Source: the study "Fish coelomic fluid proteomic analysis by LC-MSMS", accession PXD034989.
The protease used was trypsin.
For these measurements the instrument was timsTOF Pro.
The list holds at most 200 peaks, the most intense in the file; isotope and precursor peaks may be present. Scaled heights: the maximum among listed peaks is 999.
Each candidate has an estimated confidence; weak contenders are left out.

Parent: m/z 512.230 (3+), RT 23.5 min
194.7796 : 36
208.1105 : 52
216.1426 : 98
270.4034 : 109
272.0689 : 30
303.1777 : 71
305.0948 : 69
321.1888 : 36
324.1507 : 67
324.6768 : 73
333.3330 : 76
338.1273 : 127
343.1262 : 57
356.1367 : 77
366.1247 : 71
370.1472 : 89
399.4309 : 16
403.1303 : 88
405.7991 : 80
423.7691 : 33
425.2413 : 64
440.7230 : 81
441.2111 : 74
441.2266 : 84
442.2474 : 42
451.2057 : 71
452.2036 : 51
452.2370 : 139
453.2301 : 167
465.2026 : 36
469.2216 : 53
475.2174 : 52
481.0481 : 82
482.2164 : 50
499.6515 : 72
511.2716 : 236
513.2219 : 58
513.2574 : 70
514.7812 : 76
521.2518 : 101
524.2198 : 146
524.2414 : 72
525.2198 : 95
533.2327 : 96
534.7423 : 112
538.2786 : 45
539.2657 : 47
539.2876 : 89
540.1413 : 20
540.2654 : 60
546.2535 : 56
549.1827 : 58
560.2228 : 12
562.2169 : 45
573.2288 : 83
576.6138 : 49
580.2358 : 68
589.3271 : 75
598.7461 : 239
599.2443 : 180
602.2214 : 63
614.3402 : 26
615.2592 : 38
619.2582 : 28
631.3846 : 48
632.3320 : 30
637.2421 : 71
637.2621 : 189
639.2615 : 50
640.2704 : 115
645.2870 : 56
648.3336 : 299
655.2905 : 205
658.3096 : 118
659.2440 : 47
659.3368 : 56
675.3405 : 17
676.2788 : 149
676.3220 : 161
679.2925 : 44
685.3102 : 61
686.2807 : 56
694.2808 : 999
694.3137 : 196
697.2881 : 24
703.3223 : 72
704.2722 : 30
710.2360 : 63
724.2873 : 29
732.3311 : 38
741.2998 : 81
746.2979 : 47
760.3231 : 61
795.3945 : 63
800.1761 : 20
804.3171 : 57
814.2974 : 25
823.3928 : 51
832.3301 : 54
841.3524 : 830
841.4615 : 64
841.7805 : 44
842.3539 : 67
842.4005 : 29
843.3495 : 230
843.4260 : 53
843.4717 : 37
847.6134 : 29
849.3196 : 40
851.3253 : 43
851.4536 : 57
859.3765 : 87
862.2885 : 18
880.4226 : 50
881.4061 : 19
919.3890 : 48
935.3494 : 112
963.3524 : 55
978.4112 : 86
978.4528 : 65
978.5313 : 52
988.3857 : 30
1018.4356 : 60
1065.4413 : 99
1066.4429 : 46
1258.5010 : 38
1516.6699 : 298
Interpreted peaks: 451.2057 is y4, 580.2358 is y5, 637.2621 is y6, 694.2808 is y7, 841.3524 is y8, 978.4112 is y9, 1065.4413 is y10, 533.2327 is y10++, 598.7461 is y11++, 655.2905 is y12++, 619.2582 is y6-H2O, 676.2788 is y7-H2O, 524.2198 is y10-H2O++, 208.1105 is b2-H2O, 321.1888 is b3-H2O, 452.2370 is b4-H2O, 539.2657 is b5-H2O, 676.3220 is b6-H2O, 823.3928 is b7-H2O, 880.4226 is b8-H2O, 881.4061 is b8-NH3, 441.2111 is b8-NH3++, 469.2216 is b9-H2O++, 686.2807 is b13-NH3++, 305.0948 is int(GC[Carbamidomethyl]S), 338.1273 is int(MSH-H2O), 356.1367 is int(MSH), 599.2443 is y11++ isotope, 842.3539 is y8 isotope, 1066.4429 is y10 isotope
Interpretation: QPIMSHFGGEGC[Carbamidomethyl]SK
Confidence: confident, 99%
Not ruled out: n/a
Modifications: carbamidomethylation on C12
Theoretical neutral mass: 1533.6704 Da
Share of listed intensity explained: 40%
Bond coverage: 9 of 13
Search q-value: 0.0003
Precursor neutral mass: 1533.668 Da